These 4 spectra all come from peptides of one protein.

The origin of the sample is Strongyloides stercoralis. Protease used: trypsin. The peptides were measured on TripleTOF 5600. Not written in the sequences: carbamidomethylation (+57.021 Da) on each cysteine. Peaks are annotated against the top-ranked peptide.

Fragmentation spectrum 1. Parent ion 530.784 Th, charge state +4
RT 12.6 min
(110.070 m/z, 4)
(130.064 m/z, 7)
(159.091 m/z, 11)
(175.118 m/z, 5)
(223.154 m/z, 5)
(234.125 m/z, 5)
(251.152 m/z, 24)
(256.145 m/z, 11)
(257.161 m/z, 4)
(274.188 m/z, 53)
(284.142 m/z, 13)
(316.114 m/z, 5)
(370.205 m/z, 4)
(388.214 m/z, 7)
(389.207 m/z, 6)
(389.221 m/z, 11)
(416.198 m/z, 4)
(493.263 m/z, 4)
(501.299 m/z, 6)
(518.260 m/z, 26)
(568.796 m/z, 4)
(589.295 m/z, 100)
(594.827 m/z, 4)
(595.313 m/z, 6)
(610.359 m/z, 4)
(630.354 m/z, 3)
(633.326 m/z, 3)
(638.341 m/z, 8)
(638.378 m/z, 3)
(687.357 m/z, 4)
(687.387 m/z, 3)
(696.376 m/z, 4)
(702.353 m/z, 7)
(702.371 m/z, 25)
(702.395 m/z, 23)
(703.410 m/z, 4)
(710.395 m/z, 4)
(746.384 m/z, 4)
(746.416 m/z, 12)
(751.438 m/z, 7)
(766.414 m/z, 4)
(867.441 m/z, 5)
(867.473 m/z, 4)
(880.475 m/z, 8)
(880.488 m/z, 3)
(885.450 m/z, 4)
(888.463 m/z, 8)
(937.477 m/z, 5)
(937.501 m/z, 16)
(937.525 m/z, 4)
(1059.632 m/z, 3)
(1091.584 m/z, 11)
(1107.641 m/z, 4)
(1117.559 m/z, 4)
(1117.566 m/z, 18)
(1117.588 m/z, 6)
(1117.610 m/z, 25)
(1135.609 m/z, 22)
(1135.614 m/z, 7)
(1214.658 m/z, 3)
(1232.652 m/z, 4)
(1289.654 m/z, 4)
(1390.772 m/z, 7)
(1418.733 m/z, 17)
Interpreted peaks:
mz,ion
175.118,y1 +R
274.188,y2 +V
389.221,y3 +D
518.260,y4 +E
589.295,y5 +A
702.371,y6 +L
888.463,y7 +W
493.263,y8++ +P
251.152,b2 +LH
388.214,b3 +H
501.299,b4 +L
638.341,b5 +H
751.438,b6 +L
880.475,b7 +E
937.501,b8 +G
1135.609,b10 +PT
1232.652,b11 +P
1418.733,b12 +W
766.414,b13++ +L
257.161,y2-NH3
370.205,b3-H2O
1117.588,b10-H2O
1214.658,b11-H2O
223.154,a2
610.359,a5
256.145,int(PW-CO)
284.142,int(PW)
316.114,int(AED)
110.070,imm. H
159.091,imm. W
Top candidate: LHHLHLEGPTPWLAEDVR
Match confidence: high

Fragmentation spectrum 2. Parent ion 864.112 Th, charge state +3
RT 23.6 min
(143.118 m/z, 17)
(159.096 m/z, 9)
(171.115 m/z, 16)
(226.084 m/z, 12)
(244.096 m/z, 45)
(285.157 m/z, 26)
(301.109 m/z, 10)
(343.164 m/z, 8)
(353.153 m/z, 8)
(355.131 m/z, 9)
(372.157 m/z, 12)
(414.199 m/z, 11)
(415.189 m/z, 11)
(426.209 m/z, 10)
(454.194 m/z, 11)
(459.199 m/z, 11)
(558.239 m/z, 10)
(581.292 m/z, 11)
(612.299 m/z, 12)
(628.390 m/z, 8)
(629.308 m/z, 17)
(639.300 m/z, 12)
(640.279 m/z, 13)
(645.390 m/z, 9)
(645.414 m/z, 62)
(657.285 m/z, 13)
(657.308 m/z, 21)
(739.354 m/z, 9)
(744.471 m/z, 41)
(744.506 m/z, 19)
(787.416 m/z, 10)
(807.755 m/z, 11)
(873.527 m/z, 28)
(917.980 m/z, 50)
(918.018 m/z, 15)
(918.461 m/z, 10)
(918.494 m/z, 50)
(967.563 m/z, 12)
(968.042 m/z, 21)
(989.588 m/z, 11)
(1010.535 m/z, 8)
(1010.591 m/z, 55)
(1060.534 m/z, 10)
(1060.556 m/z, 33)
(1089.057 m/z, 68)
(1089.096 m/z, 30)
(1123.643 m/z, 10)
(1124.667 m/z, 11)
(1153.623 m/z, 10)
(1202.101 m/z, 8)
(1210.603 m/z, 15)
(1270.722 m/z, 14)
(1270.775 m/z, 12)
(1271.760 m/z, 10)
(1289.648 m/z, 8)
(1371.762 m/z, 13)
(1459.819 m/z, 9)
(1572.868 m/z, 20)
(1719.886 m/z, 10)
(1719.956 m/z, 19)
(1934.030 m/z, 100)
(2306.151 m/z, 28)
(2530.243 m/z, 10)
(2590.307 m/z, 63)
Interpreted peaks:
mz,ion
645.414,y5
744.471,y6 +V
873.527,y7 +E
1010.591,y8 +H
1123.643,y9 +L
1270.722,y10 +F
1371.762,y11 +T
1572.868,y13 +NS
1719.956,y14 +F
917.980,y15++ +D
1934.030,y16 +V
1060.556,y17++ +W
1089.057,y18++ +G
2306.151,y19 +E
1210.603,y20++ +N
171.115,b2 +AV
285.157,b3 +N
414.199,b4 +E
657.308,b6 +GW
628.390,y5-NH3
1202.101,y20-NH3++
454.194,b5-NH3
639.300,b6-H2O
640.279,b6-NH3
739.354,b7-NH3
143.118,a2
629.308,a6
2590.307,p
343.164,int(VNE)
Top candidate: AVNEGWVDFNSTFLHEVPLLFR
Match confidence: high

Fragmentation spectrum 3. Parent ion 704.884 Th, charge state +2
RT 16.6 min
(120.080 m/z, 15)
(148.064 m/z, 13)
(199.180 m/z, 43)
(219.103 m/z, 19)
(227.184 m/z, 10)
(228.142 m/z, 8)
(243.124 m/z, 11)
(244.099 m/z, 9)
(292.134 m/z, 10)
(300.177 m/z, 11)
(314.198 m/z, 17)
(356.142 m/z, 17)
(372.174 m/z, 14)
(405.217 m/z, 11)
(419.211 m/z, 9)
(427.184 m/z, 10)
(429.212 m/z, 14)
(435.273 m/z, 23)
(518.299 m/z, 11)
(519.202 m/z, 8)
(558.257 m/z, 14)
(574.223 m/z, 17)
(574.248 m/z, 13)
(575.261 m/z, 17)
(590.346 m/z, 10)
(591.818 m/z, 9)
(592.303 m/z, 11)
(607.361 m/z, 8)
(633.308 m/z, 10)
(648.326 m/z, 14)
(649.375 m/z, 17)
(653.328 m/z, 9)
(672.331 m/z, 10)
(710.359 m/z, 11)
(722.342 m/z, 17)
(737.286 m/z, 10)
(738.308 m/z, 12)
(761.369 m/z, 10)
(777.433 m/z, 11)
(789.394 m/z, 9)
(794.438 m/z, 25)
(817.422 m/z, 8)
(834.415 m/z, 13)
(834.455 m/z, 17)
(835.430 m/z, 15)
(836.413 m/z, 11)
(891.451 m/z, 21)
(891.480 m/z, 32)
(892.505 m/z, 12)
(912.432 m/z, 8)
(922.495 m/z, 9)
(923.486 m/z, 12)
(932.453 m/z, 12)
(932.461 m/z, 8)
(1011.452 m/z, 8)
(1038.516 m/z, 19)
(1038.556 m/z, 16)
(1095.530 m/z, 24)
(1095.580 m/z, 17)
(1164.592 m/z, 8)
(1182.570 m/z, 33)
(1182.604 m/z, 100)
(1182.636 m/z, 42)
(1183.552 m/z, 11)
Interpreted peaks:
mz,ion
435.273,y3 +FIR
649.375,y5 +VD
777.433,y6 +Q
834.455,y7 +G
891.480,y8 +G
1038.556,y9 +F
1095.580,y10 +G
1182.604,y11 +S
518.299,b5
817.422,y7-NH3
1164.592,y11-H2O
199.180,a2
292.134,int(SGF)
405.217,int(ISGF)
120.080,imm. F
Top candidate: LISGFGGQVDFIR
Match confidence: high

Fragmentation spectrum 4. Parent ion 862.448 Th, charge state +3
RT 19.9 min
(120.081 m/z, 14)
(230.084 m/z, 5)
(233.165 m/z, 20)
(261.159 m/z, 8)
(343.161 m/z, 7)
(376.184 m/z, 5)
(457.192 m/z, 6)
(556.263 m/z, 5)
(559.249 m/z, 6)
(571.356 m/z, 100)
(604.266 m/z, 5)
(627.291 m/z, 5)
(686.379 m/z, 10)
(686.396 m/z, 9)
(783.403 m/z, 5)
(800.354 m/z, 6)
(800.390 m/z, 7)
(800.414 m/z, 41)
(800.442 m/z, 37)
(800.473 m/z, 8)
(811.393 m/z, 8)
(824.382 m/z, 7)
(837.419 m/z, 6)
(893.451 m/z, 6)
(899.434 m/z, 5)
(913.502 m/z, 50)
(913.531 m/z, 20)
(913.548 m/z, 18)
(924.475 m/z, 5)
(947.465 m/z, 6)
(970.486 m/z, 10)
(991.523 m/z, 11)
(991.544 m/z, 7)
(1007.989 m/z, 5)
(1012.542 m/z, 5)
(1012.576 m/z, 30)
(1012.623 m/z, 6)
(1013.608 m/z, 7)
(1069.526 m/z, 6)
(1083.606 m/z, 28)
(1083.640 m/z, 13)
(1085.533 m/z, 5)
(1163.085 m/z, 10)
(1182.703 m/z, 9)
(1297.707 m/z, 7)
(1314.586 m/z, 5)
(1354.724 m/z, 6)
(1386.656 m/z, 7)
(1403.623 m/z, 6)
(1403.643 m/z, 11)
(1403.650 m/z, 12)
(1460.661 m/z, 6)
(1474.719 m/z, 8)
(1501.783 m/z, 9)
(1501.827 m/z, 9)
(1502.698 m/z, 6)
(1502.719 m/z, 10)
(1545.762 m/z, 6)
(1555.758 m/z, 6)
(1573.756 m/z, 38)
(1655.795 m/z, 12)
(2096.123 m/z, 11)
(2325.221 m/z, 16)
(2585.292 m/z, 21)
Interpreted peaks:
mz,ion
571.356,y5
686.379,y6 +D
800.414,y7 +N
913.502,y8 +I
1012.576,y9 +V
1083.606,y10 +A
1182.703,y11 +V
1297.707,y12 +D
1354.724,y13 +G
1501.783,y14 +F
991.523,y18++
2096.123,y19 +N
1163.085,y21++ +DN
261.159,b2 +FL
376.184,b3 +D
604.266,b5 +NN
947.465,b8 +PFV
1403.643,b12
1502.698,b13 +V
1573.756,b14 +A
893.451,b16++ +VI
1007.989,b18++ +ND
783.403,y7-NH3
1555.758,b14-H2O
1655.795,b15-NH3
233.165,a2
2585.292,p
343.161,int(LDN)
120.081,imm. F
Top candidate: FLDNNPFVHFGDVAVINDPSVIR
Match confidence: high

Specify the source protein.
Acetyl-CoA hydrolase (A0A0K0EMU7).

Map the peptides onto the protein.
LHHLHLEGPTPWLAEDVR (106-123), AVNEGWVDFNSTFLHEVPLLFR (140-161), FLDNNPFVHFGDVAVINDPSVIR (332-354), LISGFGGQVDFIR (383-395).

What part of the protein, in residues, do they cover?
76/490 residues (16%).